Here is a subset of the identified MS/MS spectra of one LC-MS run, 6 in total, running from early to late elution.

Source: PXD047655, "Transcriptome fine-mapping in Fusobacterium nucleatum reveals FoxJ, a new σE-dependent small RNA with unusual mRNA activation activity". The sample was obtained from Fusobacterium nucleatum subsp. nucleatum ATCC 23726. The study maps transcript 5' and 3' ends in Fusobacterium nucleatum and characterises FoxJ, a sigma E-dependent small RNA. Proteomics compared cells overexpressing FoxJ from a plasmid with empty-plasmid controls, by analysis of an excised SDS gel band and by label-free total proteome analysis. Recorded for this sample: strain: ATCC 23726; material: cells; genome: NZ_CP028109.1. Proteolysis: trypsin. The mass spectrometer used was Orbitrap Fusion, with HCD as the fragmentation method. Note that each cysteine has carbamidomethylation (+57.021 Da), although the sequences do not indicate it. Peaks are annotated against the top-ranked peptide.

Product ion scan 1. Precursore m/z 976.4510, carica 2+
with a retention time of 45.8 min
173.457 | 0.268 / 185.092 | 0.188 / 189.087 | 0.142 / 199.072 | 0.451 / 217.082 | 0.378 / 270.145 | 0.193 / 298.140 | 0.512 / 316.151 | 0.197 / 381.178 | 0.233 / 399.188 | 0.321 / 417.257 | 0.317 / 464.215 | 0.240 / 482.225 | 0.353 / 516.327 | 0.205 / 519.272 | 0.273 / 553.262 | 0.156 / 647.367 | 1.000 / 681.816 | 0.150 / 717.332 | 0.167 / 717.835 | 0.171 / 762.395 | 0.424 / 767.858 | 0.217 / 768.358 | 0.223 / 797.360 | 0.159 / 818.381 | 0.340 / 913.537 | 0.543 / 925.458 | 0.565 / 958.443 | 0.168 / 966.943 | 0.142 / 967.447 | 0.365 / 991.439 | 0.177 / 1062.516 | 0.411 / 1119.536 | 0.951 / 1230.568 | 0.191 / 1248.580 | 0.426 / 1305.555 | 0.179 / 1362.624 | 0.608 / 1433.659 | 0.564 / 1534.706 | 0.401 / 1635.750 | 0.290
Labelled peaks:
| m/z | ion |
|---|---|
| 417.257 | y3 +NRK |
| 516.327 | y4 +V |
| 647.367 | y5 +M |
| 762.395 | y6 +D |
| 925.458 | y7 +Y |
| 1062.516 | y8 +H |
| 1119.536 | y9 +G |
| 1248.580 | y10 +E |
| 1362.624 | y11 +N |
| 681.816 | y11(2+) |
| 1433.659 | y12 +A |
| 717.332 | y12(2+) |
| 1534.706 | y13 +T |
| 767.858 | y13(2+) |
| 1635.750 | y14 +T |
| 818.381 | y14(2+) |
| 217.082 | b2 +ES |
| 316.151 | b3 +V |
| 1230.568 | y10-H2O |
| 199.072 | b2-H2O |
| 298.140 | b3-H2O |
| 399.188 | b4-H2O |
| 189.087 | a2 |
| 966.943 | prec-H2O(2+) |
| 967.447 | prec-NH3(2+) |
| 717.835 | y12(2+) isotope |
| 768.358 | y13(2+) isotope |
Ranking: {"ESVTTANEGHYDMVNRK isolated at M+1": "secure, 99%"}

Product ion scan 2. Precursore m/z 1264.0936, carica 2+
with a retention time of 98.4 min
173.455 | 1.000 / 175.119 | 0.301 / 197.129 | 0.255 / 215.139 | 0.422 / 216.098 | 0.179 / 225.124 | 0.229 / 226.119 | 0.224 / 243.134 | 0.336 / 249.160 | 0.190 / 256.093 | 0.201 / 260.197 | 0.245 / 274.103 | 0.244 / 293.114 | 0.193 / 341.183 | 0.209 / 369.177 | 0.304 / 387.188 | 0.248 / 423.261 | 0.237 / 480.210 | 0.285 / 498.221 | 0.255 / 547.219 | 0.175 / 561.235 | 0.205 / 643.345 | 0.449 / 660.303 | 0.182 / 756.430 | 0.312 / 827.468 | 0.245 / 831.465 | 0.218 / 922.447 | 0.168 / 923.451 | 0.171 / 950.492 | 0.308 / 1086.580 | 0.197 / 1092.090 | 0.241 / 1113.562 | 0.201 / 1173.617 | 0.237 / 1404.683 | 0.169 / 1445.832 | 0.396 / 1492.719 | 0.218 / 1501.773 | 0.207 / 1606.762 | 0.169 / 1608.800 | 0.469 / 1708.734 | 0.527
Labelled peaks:
| m/z | ion |
|---|---|
| 260.197 | y2 +LK |
| 423.261 | y3 +Y |
| 643.345 | y5 +GY |
| 756.430 | y6 +L |
| 827.468 | y7 +A |
| 1086.580 | y10 +GTT |
| 1173.617 | y11 +S |
| 1404.683 | y13 +CA |
| 243.134 | b2 +EL |
| 225.124 | b2-H2O |
| 498.221 | b5-H2O |
| 215.139 | a2 |
| 216.098 | internal ASG |
| 256.093 | internal ESG-H2O |
| 274.103 | internal ESG |
| 387.188 | internal LESG |
Ranking: {"ELESGIYENSCASGTTALGYYLK isolated at M+1": "probable, 85%", "ELESGIYEN(+0.98)SCASGTTALGYYLK": "outside chance, 5%"}
A deamidated peptide is hard to tell from a heavier isotope of the unmodified one.

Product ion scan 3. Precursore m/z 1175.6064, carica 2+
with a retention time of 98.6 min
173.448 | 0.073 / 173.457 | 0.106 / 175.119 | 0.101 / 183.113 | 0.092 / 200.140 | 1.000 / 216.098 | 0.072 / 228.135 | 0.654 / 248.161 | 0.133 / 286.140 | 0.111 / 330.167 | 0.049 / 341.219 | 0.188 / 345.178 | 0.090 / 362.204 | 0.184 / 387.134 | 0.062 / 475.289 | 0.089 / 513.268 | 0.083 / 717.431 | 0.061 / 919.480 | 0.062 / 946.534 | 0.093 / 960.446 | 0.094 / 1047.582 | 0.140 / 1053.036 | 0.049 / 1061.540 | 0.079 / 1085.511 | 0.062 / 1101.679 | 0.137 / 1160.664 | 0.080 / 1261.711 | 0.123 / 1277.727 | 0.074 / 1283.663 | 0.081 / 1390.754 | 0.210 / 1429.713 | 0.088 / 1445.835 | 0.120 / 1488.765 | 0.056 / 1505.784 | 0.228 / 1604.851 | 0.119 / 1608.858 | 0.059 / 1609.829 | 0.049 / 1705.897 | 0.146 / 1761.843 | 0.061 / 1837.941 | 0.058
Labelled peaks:
| m/z | ion |
|---|---|
| 248.161 | y2 +TK |
| 362.204 | y3 +N |
| 475.289 | y4 +I |
| 946.534 | y8 |
| 1047.582 | y9 +T |
| 1160.664 | y10 +L |
| 1261.711 | y11 +T |
| 1390.754 | y12 +E |
| 1505.784 | y13 +D |
| 1604.851 | y14 +V |
| 1705.897 | y15 +T |
| 1061.540 | y19(2+) |
| 228.135 | b2 +NI |
| 341.219 | b3 +I |
| 513.268 | b5 +GD |
| 1761.843 | b16 |
| 345.178 | y3-NH3 |
| 1488.765 | y13-NH3 |
| 1053.036 | y19-NH3(2+) |
| 200.140 | a2 |
| 216.098 | internal NT |
| 286.140 | internal IGD |
Ranking: {"NIIGDMTVDETLTSRDIINTK isolated at M+1": "secure, 99%"}

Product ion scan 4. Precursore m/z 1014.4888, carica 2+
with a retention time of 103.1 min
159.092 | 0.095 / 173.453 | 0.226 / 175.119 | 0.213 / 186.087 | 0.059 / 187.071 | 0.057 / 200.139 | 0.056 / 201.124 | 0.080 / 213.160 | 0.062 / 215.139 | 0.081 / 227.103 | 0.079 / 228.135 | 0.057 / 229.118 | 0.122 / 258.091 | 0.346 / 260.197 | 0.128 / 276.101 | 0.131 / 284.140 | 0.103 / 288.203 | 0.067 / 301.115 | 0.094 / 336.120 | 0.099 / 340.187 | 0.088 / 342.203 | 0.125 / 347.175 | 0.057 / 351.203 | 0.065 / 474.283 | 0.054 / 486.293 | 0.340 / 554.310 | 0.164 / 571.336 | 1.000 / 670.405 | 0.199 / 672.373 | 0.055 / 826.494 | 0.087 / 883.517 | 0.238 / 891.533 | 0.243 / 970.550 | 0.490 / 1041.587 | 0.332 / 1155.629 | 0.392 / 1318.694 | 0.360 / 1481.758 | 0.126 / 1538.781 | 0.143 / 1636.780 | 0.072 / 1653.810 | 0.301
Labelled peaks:
| m/z | ion |
|---|---|
| 175.119 | y1 +R |
| 288.203 | y2 +I |
| 474.283 | y3 +W |
| 571.336 | y4 +P |
| 670.405 | y5 +V |
| 826.494 | y7 +GV |
| 883.517 | y8 +G |
| 970.550 | y9 +S |
| 1041.587 | y10 +A |
| 1155.629 | y11 +N |
| 1318.694 | y12 +Y |
| 1481.758 | y13 +Y |
| 1538.781 | y14 +G |
| 1653.810 | y15 +N(+0.98) |
| 276.101 | b3 +GSM |
| 554.310 | y4-NH3 |
| 1636.780 | y15-NH3 |
| 258.091 | b3-H2O |
| 186.087 | internal NA |
| 284.140 | internal PW |
| 336.120 | internal N(+0.98)GY |
| 159.092 | imm(W) |
Ranking: {"GSMVN(+0.98)GYYNASGGVVPWIR": "probable, 90%"}

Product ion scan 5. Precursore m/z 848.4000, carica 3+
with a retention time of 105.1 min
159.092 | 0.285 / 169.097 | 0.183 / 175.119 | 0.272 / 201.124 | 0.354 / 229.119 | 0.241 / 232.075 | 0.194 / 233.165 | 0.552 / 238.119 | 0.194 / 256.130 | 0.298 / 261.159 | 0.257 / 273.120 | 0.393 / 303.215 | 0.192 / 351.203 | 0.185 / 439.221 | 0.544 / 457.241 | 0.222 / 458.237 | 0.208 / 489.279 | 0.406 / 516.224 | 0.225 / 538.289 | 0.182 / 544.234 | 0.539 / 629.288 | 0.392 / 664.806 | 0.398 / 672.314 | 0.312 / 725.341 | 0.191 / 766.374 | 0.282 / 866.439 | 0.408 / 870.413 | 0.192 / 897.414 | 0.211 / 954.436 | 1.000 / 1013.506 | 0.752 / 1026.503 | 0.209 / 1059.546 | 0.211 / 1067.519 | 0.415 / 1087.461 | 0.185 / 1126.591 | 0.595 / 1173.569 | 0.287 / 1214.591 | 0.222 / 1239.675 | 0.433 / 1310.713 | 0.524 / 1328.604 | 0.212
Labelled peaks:
| m/z | ion |
|---|---|
| 439.221 | y3 +YEK |
| 538.289 | y4 +V |
| 766.374 | y6 +NN |
| 897.414 | y7 +M |
| 954.436 | y8 +G |
| 1067.519 | y9 +L |
| 1214.591 | y10 +F |
| 672.314 | b6 |
| 1087.461 | b9 +WND |
| 544.234 | b9(2+) |
| 629.288 | b11(2+) +LG |
| 1328.604 | b12 +A |
| 664.806 | b12(2+) |
| 159.092 | imm(W) |
Ranking: {"KYDAGHWNDLGAFLGMNNVYEK isolated at M+1": "probable, 90%"}

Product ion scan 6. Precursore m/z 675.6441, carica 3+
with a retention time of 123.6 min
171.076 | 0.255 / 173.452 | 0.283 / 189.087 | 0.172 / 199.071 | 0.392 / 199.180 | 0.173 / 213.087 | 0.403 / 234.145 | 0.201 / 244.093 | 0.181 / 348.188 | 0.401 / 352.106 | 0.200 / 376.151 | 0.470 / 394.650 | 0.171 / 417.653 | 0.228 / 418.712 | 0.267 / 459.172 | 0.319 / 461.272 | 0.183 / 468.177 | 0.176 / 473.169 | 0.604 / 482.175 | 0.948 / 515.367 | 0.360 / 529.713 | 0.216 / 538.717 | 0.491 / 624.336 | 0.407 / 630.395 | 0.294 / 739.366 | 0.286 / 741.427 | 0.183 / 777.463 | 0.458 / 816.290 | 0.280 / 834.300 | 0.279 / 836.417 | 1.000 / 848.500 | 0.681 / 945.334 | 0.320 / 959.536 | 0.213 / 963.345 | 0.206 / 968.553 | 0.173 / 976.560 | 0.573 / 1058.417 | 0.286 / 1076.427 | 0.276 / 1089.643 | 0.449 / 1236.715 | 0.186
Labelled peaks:
| m/z | ion |
|---|---|
| 234.145 | y2 +SK |
| 348.188 | y3 +N |
| 461.272 | y4 +L |
| 624.336 | y5 +Y |
| 739.366 | y6 +D |
| 836.417 | y7 +P |
| 418.712 | y7(2+) |
| 834.300 | b7 |
| 963.345 | b8 +E |
| 1076.427 | b9 +L |
| 816.290 | b7-H2O |
| 945.334 | b8-H2O |
| 1058.417 | b9-H2O |
| 376.151 | internal PDY |
Ranking: {"EGFGYELELIPDYLNSK with a calcium ion in place of two protons (+37.947 Da) (unlocalised)": "probable, 90%"}